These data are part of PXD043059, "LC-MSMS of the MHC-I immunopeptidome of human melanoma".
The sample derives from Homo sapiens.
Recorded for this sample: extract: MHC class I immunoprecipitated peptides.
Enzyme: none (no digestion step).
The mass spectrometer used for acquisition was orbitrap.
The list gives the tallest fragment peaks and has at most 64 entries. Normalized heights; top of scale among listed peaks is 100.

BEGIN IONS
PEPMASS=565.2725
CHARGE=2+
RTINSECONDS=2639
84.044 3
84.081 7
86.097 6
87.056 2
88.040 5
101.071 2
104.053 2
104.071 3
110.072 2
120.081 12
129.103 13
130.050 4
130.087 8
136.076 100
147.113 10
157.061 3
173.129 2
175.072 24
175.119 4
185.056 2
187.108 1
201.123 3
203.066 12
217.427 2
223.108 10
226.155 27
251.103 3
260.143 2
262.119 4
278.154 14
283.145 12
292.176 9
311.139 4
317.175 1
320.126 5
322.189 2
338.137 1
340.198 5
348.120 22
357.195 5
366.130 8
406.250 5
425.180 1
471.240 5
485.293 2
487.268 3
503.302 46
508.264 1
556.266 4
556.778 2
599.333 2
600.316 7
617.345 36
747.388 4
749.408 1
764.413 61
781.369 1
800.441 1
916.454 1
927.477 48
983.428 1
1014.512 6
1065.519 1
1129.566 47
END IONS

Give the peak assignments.
136.076  imm(Y)
764.413  y6
927.477  y7
503.302  y4
617.345  y5
226.155  int PK
175.072  a2
348.120  b3-H2O
278.154  y2
129.103  y1-H2O
120.081  imm(F)
283.145  int YF-CO
203.066  b2
223.108  int SY-CO
147.113  y1
130.087  y1-NH3
366.130  b3
600.316  y5-NH3
84.081  imm(K-NH3)
1014.512  y8
406.250  y3
357.195  int PKM
340.198  int NPK
88.040  a1
471.240  int NPKM
311.139  int YF
556.266  parent-H2O++
262.119  int FN
747.388  y6-NH3
251.103  int SY
487.268  int FNPK
185.056  b2-H2O
260.143  y2-H2O
485.293  y4-H2O
87.056  imm(N)
104.053  imm(M)
983.428  b8
425.180  int YFN
338.137  a3

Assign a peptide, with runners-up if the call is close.
DSYFNPKMK [very high, 99%]

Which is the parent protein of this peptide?
tRNA (guanine(27)-N(2))-dimethyltransferase (TRMT1L, Q7Z2T5), residues 249 to 257.

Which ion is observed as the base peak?
It is imm(Y) at m/z 136.076: the immonium ion of tyrosine.

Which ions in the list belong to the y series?
y1, y2, y3, y4, y5, y6, y7 and y8.

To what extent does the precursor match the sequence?
The computed m/z is 565.2710; the error is therefore +2.7 ppm.